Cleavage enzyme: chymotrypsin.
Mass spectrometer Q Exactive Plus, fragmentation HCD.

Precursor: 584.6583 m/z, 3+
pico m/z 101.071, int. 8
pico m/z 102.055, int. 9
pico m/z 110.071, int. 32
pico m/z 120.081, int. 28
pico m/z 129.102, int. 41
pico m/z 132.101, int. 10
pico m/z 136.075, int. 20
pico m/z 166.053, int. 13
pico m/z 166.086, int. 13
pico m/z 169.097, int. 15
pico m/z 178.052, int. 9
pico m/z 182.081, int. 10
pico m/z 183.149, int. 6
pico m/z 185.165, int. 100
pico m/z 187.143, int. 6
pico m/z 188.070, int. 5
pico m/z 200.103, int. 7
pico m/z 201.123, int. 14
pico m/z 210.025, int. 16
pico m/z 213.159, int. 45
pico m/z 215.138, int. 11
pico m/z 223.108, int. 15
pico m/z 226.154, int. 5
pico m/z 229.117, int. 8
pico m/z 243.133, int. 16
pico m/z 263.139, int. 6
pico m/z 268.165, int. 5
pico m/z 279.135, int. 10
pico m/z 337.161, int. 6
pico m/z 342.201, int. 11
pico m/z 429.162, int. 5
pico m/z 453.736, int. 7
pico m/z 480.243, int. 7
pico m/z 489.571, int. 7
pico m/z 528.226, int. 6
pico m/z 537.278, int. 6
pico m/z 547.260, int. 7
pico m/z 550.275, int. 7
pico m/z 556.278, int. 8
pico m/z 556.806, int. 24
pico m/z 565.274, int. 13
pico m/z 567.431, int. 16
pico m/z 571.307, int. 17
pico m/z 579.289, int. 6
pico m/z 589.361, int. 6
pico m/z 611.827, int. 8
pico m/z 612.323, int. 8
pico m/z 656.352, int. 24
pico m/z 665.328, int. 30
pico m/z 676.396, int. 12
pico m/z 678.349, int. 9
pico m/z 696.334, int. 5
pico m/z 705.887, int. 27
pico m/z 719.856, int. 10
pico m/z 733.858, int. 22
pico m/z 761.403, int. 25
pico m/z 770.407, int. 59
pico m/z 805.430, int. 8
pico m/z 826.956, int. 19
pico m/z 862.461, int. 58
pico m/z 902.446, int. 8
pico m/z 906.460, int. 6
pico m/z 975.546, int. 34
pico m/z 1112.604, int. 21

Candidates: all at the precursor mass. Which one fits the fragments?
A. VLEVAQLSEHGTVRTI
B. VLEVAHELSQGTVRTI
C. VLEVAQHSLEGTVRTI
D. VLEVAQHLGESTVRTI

Answer: D

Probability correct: 0.99
Assigned peaks: [(132.101, "y1"), (589.361, "y5"), (676.396, "y6"), (862.461, "y8"), (975.546, "y9"), (1112.604, "y10"), (556.806, "y10 2+"), (656.352, "y12 2+"), (705.887, "y13 2+"), (770.407, "y14 2+"), (826.956, "y15 2+"), (213.159, "b2"), (342.201, "b3"), (215.138, "y2-H2O"), (611.827, "y11-H2O 2+"), (612.323, "y11-NH3 2+"), (761.403, "y14-H2O 2+"), (185.165, "a2"), (200.103, "int(AQ)"), (201.123, "int(TV)"), (229.117, "int(EV)"), (243.133, "int(LE)"), (337.161, "int(AQH)"), (101.071, "imm Q"), (102.055, "imm E"), (110.071, "imm H")]